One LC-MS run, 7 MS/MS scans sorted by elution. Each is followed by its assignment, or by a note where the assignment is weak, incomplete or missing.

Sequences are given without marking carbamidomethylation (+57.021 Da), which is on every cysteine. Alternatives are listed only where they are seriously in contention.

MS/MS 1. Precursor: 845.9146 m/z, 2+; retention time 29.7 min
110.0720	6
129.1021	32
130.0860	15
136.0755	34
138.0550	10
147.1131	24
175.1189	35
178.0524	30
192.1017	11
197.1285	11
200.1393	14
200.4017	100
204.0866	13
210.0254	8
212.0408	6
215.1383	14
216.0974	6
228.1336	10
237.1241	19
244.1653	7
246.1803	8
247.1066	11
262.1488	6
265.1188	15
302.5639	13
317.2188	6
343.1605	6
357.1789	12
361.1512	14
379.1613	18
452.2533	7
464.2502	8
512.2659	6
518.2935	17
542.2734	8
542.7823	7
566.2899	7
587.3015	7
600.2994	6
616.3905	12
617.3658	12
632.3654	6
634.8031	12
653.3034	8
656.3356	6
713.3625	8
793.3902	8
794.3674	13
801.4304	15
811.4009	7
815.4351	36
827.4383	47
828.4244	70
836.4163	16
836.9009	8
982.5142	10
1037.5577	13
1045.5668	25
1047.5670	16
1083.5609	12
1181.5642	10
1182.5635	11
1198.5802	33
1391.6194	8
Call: YTNIDTNNHVNSAVK as its M+1 isotope, probability 0.99
Source protein: Vitellogenin (GEV33_007113, A0A8J6HJW5)
Order not shown by the fragments: Y1-T2, N7-H9, N11-S12
Explained peaks:
147.1131 → y1 +K
246.1803 → y2 +V
317.2188 → y3 +A
518.2935 → y5 +NS
617.3658 → y6 +V
982.5142 → y9 +NNH
1083.5609 → y10 +T
542.2734 → y10++
1198.5802 → y11 +D
656.3356 → y12++ +I
713.3625 → y13++ +N
265.1188 → b2 +YT
379.1613 → b3 +N
129.1021 → y1-H2O
130.0860 → y1-NH3
1181.5642 → y11-NH3
247.1066 → b2-H2O
361.1512 → b3-H2O
237.1241 → a2
836.4163 → precursor-H2O++
836.9009 → precursor-NH3++
343.1605 → int NID
110.0720 → imm H
136.0755 → imm Y
1182.5635 → y11-NH3 M+1

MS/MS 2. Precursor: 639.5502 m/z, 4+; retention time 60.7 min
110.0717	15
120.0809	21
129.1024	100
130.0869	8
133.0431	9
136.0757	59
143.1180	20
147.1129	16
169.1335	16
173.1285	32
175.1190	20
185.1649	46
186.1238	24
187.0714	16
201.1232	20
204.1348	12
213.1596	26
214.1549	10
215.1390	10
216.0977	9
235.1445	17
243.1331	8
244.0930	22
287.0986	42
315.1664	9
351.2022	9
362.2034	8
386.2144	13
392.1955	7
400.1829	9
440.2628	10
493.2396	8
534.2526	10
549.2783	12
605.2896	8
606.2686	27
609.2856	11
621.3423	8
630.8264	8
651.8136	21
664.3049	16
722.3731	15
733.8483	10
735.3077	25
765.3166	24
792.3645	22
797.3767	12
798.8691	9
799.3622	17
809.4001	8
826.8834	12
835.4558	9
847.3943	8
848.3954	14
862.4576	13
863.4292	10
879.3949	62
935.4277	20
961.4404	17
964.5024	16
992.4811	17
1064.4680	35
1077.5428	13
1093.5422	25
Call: KKPCLEVCATDYQPVCAGDGTGK as its M+1 isotope, probability 0.90
Source protein: Uncharacterized protein (GEV33_011538, A0A8J6L9Q9)
Order not shown by the fragments: P3-D11, Y12-Q13, P14-V15, G18-D19, G20-T21
Explained peaks:
147.1129 → y1 +K
204.1348 → y2 +G
362.2034 → y4 +GT
534.2526 → y6 +GD
605.2896 → y7 +A
765.3166 → y8 +C
961.4404 → y10 +PV
129.1024 → b2++ +KK
651.8136 → b11++
797.3767 → b13++ +YQ
130.0869 → y1-NH3
186.1238 → y2-H2O
216.0977 → int GTG
244.0930 → int AGD
133.0431 → imm C(cam)
136.0757 → imm Y

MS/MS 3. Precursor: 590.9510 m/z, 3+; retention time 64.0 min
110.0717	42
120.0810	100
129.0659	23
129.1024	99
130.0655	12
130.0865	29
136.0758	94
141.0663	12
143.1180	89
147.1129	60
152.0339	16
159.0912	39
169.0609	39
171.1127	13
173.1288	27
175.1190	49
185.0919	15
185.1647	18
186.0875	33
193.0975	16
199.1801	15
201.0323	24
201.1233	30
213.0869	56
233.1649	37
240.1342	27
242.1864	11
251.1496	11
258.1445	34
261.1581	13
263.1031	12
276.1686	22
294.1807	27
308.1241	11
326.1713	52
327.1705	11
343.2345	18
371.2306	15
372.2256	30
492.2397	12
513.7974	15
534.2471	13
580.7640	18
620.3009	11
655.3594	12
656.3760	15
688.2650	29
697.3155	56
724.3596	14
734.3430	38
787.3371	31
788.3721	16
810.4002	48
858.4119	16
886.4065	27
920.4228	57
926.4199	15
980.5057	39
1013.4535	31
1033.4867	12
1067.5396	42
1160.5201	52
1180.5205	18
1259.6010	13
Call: GQPDLVFSSDEEYKR as its M+1 isotope, probability 0.99
Source protein: acetyl-CoA C-acetyltransferase (GEV33_013889, A0A8J6H6D4)
Order not shown by the fragments: G1-Q2, P3-L5, S9-D10, E11-K14
Explained peaks:
175.1190 → y1 +R
724.3596 → y5
926.4199 → y7 +SD
1013.4535 → y8 +S
1160.5201 → y9 +F
580.7640 → y9++
1259.6010 → y10 +V
186.0875 → b2 +GQ
169.0609 → b2-NH3
326.1713 → int PDL
120.0810 → imm F
136.0758 → imm Y

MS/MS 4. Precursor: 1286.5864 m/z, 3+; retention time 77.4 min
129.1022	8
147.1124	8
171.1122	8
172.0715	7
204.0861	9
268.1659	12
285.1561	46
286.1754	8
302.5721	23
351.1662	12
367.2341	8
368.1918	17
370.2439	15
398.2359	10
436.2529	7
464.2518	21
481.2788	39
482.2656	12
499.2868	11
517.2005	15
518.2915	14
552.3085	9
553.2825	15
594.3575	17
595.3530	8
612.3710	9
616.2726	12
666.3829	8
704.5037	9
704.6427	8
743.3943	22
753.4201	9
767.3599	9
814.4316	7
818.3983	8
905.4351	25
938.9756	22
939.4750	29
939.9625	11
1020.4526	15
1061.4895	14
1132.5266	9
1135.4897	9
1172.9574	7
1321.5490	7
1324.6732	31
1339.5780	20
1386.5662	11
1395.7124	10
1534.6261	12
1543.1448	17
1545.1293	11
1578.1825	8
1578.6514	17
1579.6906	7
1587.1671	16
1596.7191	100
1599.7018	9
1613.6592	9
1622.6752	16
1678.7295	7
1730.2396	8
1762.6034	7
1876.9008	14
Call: IGNLTIASPTDGSTGATETNTEQQQGFDDSGQDNEKK as its M+3 isotope, probability 0.35; else IGNLTIASPTDGSTGATETN(deam)TEQQQGFDDSGQDNEKK as its M+2 isotope, probability 0.35; else IGNLTIASPTDGSTGATETNTEQ(deam)QQGFDDSGQDNEKK as its M+2 isotope, probability 0.10; else IGNLTIASPTDGSTGATETNTEQQQ(deam)GFDDSGQDNEKK as its M+2 isotope, probability 0.05; else none of these, probability 0.15
The 1 Da shift has two readings: isotope or deamidation.
Source protein: Uncharacterized protein (GEV33_008379, A0A8J6HHP4)
Explained peaks, assuming the first:
147.1124 → y1 +K
518.2915 → y4 +NEK
818.3983 → y7 +GQD
905.4351 → y8 +S
1020.4526 → y9 +D
1135.4897 → y10 +D
1339.5780 → y12 +GF
1543.1448 → y29++
1678.7295 → y32++ +IAS
171.1122 → b2 +IG
285.1561 → b3 +N
398.2359 → b4 +L
499.2868 → b5 +T
612.3710 → b6 +I
129.1022 → y1-H2O
1321.5490 → y12-H2O
1578.6514 → y14-NH3
1534.6261 → y29-NH3++
1578.1825 → y30-NH3++
1613.6592 → y31-NH3++
481.2788 → b5-H2O
482.2656 → b5-NH3
594.3575 → b6-H2O
595.3530 → b6-NH3
666.3829 → b7-NH3
753.4201 → b8-NH3
370.2439 → a4
268.1659 → int TIA-H2O
286.1754 → int TIA

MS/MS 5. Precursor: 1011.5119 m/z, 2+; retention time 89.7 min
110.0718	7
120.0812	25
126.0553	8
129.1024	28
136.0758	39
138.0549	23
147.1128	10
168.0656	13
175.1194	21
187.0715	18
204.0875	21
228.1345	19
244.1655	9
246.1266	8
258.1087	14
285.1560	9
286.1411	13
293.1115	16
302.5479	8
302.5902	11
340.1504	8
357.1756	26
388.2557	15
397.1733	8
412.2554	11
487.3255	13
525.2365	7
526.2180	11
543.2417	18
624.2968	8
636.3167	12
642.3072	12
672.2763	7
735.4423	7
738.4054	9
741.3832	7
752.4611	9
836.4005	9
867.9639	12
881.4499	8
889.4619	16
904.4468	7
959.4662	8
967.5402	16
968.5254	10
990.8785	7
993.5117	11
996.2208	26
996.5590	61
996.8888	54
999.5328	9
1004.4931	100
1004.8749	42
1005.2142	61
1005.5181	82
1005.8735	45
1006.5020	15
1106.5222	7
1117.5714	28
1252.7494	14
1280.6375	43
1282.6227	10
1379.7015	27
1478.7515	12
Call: GEVQEVVYLPAAESSESVK as its M+1 isotope, probability 0.99
Source protein: Uncharacterized protein (GEV33_005181, A0A8J6LE10)
Order not shown by the fragments: G1-E2, Q4-E5, P10-A11, A12-E13, S14-V18
Explained peaks:
147.1128 → y1 +K
636.3167 → y6
836.4005 → y8 +AE
1004.4931 → y10 +PA
1117.5714 → y11 +L
1280.6375 → y12 +Y
1379.7015 → y13 +V
1478.7515 → y14 +V
187.0715 → b2 +GE
286.1411 → b3 +V
543.2417 → b5 +QE
642.3072 → b6 +V
741.3832 → b7 +V
904.4468 → b8 +Y
129.1024 → y1-H2O
397.1733 → b4-NH3
525.2365 → b5-H2O
526.2180 → b5-NH3
624.2968 → b6-H2O
999.5328 → b9-H2O
357.1756 → int EVQ
136.0758 → imm Y

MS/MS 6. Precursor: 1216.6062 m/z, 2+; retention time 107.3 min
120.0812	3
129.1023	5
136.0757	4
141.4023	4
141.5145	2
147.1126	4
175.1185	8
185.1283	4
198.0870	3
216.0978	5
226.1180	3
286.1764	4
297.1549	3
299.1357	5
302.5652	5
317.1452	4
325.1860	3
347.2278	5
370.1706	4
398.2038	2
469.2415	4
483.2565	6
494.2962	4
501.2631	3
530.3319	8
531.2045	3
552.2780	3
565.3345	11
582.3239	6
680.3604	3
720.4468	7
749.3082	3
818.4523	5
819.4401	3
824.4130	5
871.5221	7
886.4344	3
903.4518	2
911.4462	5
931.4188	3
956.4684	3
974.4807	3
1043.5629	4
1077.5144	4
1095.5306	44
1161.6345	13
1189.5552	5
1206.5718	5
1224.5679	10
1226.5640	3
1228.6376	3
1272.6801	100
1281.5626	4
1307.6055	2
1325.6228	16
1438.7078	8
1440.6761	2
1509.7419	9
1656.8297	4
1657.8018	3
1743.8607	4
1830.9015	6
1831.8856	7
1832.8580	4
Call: LATNTVSSFALTEPSSGSDAFSLK as its M+2 isotope, probability 0.99
Source protein: Short/branched chain specific acyl-CoA dehydrogenase, mitochondrial (GEV33_007021, A0A8J6HBH8)
Order not shown by the fragments: L1-A2, N4-T5, V6-F9, P14-S15, G17-S18, S22-L23
Explained peaks:
147.1126 → y1 +K
347.2278 → y3 +SL
494.2962 → y4 +F
565.3345 → y5 +A
680.3604 → y6 +D
824.4130 → y8 +GS
911.4462 → y9 +S
1095.5306 → y11 +PS
1224.5679 → y12 +E
1325.6228 → y13 +T
1438.7078 → y14 +L
1509.7419 → y15 +A
185.1283 → b2 +LA
286.1764 → b3 +T
501.2631 → b5 +NT
129.1023 → y1-H2O
1077.5144 → y11-H2O
1206.5718 → y12-H2O
1307.6055 → y13-H2O
956.4684 → y19-H2O++
483.2565 → b5-H2O
582.3239 → b6-H2O
903.4518 → b9-H2O
198.0870 → int TN-H2O
216.0978 → int TN
299.1357 → int TNT-H2O
317.1452 → int TNT
531.2045 → int PSSGSD
120.0812 → imm F

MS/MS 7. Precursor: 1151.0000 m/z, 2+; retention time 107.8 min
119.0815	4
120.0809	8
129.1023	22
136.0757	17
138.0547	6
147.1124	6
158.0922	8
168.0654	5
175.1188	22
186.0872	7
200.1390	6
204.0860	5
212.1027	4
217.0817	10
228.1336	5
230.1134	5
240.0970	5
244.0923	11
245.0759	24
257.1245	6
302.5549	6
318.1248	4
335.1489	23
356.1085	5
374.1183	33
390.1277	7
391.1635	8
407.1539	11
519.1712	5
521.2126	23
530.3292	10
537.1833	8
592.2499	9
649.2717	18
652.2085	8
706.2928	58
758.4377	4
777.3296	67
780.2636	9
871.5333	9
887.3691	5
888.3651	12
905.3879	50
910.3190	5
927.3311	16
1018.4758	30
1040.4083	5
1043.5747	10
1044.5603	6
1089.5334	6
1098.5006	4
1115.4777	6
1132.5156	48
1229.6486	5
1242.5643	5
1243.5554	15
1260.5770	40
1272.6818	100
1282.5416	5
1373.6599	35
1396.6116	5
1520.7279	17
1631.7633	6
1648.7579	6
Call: DEEYDQFLQNLQAGGAGECR as its M+1 isotope, probability 0.99
Source protein: Actin depolymerizing factor (A0A678P951)
Order not shown by the fragments: D1-E2, G17-E18
Explained peaks:
175.1188 → y1 +R
335.1489 → y2 +C
521.2126 → y4 +GE
592.2499 → y5 +A
649.2717 → y6 +G
706.2928 → y7 +G
777.3296 → y8 +A
905.3879 → y9 +Q
1018.4758 → y10 +L
1132.5156 → y11 +N
1260.5770 → y12 +Q
1373.6599 → y13 +L
1520.7279 → y14 +F
245.0759 → b2 +DE
374.1183 → b3 +E
537.1833 → b4 +Y
652.2085 → b5 +D
780.2636 → b6 +Q
927.3311 → b7 +F
1040.4083 → b8 +L
158.0922 → y1-NH3
318.1248 → y2-NH3
887.3691 → y9-H2O
888.3651 → y9-NH3
1115.4777 → y11-NH3
1242.5643 → y12-H2O
1243.5554 → y12-NH3
1631.7633 → y15-NH3
356.1085 → b3-H2O
519.1712 → b4-H2O
910.3190 → b7-NH3
217.0817 → a2
186.0872 → int AGG
200.1390 → int NL-CO
228.1336 → int NL
244.0923 → int DQ
257.1245 → int QAG
391.1635 → int DQF
407.1539 → int YDQ
120.0809 → imm F
136.0757 → imm Y

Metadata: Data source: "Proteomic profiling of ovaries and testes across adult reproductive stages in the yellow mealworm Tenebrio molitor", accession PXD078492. The sample was obtained from Tenebrio molitor. Conditions of this sample: material: ovary; time: 1 days post-eclosion. The protein sample was treated with trypsin for digestion. The instrument in this experiment was Q Exactive HF; ions were fragmented by HCD.